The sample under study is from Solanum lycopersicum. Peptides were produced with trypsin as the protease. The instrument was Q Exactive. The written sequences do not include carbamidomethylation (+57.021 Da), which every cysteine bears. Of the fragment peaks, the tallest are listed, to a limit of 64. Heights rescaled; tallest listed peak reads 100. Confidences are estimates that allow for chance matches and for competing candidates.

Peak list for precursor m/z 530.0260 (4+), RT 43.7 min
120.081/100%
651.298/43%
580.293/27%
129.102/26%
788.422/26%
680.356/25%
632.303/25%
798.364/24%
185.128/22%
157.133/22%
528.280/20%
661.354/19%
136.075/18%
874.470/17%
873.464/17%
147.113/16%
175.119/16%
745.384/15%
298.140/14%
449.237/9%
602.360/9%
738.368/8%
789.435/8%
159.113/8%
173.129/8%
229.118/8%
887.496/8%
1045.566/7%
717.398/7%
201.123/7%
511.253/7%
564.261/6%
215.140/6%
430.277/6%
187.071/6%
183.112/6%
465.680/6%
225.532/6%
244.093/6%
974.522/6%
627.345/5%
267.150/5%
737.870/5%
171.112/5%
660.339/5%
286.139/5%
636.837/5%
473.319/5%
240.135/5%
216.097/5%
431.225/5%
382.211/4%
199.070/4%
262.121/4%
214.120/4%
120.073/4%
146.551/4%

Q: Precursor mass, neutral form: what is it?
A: 2116.075 Da, found by subtracting 1.00728 from the m/z and multiplying the difference by 4.

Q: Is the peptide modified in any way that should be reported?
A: No, none to report.

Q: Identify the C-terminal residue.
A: It is lysine (K).

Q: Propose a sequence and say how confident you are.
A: KAAQEVTNETASVADEAVRK
How sure: 99%
Also possible: none found

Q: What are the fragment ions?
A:
147.113  y1
473.319  y4
602.360  y5
717.398  y6
788.422  y7
887.496  y8
974.522  y9
1045.566  y10
528.280  b5
627.345  b6
129.102  y1-H2O
183.112  b2-NH3
382.211  b4-NH3
511.253  b5-NH3
Probably mixed in: GGFFSDSQSK, 2+, precursor 530.24. Ions: y4 449.237, y5 564.261, y6 651.298, y7 798.364